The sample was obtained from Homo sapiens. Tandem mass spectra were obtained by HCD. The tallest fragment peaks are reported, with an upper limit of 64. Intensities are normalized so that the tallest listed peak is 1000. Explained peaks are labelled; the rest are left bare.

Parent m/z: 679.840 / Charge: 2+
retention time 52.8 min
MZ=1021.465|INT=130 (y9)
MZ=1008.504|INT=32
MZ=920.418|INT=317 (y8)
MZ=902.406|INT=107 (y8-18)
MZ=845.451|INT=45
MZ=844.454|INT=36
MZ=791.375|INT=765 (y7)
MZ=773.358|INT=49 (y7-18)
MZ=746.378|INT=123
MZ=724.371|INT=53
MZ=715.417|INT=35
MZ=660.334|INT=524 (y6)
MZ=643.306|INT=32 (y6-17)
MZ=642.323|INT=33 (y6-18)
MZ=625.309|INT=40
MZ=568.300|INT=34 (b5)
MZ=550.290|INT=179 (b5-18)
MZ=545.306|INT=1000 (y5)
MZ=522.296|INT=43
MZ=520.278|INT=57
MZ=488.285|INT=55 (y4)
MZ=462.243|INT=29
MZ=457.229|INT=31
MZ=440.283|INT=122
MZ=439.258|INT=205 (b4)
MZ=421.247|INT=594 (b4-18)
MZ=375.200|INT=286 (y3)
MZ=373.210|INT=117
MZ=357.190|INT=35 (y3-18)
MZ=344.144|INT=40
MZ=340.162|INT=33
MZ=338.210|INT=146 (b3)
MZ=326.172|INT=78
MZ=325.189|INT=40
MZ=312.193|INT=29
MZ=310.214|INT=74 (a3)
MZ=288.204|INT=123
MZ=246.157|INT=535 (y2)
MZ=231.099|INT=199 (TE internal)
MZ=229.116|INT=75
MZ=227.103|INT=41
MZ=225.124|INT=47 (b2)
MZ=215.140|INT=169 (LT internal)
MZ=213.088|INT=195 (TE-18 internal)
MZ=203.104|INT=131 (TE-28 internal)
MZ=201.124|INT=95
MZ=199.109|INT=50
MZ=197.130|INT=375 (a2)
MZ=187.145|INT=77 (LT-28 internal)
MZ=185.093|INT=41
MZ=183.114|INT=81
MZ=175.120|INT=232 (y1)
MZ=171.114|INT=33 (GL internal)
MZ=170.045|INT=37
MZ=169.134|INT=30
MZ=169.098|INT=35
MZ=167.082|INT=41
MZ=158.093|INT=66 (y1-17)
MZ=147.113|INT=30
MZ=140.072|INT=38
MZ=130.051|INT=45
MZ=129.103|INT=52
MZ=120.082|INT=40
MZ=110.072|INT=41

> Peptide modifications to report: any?
Yes. To be listed: cyclisation to pyroglutamate on the N-terminus.

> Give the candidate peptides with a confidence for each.
[Gln->pyro-Glu]-QLLTEMDGLEAR
How sure: 0.99